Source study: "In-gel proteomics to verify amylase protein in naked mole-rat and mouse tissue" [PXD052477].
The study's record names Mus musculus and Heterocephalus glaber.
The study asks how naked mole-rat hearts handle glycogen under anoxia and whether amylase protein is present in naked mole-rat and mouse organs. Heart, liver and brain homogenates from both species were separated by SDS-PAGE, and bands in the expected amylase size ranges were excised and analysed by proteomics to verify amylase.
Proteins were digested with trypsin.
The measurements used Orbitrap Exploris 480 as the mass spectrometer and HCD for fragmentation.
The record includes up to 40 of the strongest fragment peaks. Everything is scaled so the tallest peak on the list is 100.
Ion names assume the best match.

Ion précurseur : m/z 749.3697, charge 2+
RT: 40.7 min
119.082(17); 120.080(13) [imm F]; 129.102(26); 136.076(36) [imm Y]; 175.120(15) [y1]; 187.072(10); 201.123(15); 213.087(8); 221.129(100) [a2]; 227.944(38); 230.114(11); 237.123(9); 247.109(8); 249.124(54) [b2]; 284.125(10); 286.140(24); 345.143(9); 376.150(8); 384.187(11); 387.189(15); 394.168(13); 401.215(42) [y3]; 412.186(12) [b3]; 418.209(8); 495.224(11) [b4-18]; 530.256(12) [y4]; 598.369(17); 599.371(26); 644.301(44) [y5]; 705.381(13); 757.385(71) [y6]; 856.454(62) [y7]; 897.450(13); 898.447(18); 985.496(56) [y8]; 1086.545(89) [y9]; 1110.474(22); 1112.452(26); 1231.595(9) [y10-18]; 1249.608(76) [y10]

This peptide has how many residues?
12 residues.

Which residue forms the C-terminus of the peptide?
Arginine (R)

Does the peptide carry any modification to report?
No reportable modification.

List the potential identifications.
TFYTEVLNEPER
Est. probability: 0.99

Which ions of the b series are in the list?
b2 and b3.

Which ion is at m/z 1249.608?
Ion y10 is the peak at m/z 1249.608: the last 10 residues (YTEVLNEPER), charge 1+.

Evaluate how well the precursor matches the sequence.
The calculated value is m/z 749.3646, and the resulting error is +6.8 ppm.